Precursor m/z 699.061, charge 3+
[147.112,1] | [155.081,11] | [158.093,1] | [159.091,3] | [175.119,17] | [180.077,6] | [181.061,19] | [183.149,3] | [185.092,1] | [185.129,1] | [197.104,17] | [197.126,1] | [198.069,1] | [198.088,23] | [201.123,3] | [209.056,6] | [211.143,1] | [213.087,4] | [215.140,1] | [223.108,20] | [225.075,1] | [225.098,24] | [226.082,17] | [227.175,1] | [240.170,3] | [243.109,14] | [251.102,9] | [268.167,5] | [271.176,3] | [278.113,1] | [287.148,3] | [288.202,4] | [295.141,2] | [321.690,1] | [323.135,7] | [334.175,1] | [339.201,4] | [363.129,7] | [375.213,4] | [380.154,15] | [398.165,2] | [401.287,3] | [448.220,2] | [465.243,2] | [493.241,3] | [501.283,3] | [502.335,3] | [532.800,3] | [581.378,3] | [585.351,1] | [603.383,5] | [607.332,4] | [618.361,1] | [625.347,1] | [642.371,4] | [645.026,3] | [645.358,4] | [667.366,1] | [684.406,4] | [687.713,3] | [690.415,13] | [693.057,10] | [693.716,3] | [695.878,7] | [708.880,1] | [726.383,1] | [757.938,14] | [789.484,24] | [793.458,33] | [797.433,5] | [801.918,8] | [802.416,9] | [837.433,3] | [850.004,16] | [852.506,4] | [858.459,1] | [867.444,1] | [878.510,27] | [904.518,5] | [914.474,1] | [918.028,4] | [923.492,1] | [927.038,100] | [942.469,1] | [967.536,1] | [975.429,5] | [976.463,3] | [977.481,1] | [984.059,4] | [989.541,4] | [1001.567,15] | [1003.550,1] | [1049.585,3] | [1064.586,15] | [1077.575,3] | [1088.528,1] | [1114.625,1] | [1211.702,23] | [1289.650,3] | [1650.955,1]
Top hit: QNPGLAFRPLPDVSTTLIR
P(correct): 99%
Molecular formula: C94H155N27O27; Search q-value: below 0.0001; From protein: Sodium/potassium-transporting ATPase subunit beta (DPMN_140854, A0A9D4G8I1); Taxon: Dreissena polymorpha; Residues the ladder does not order: P9-L10
Assigned peaks: 155.081 is internal PG | 158.093 is y1-NH3 | 175.119 is y1 | 183.149 is internal PL-CO | 185.092 is internal PD-CO | 185.129 is internal LA | 211.143 is internal PL | 213.087 is internal PD | 215.140 is internal TL | 225.098 is b2-H2O | 226.082 is b2-NH3 | 227.175 is internal LI | 243.109 is b2 | 268.167 is internal PGL | 271.176 is y2-NH3 | 288.202 is y2 | 323.135 is b3-NH3 | 339.201 is internal PGLA | 375.213 is internal AFR | 380.154 is b4-NH3 | 401.287 is y3 | 493.241 is b5-NH3 | 501.283 is y9²⁺ | 502.335 is y4 | 603.383 is y5 | 618.361 is y17³⁺ | 642.371 is internal PGLAFR | 684.406 is y12²⁺ | 690.415 is y6 | 693.057 is prec-H2O³⁺ | 757.938 is y13²⁺ | 789.484 is y7 | 793.458 is y14²⁺ | 850.004 is y15²⁺ | 867.444 is b8-NH3 | 878.510 is y16²⁺ | 904.518 is y8 | 918.028 is y17-H2O²⁺ | 927.038 is y17²⁺ | 984.059 is y18²⁺ | 1001.567 is y9 | 1211.702 is y11

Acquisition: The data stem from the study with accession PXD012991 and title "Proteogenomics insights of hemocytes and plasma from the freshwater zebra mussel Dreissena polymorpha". Sample: Dreissena polymorpha. enzyme=trypsin. MS instrument: Q Exactive.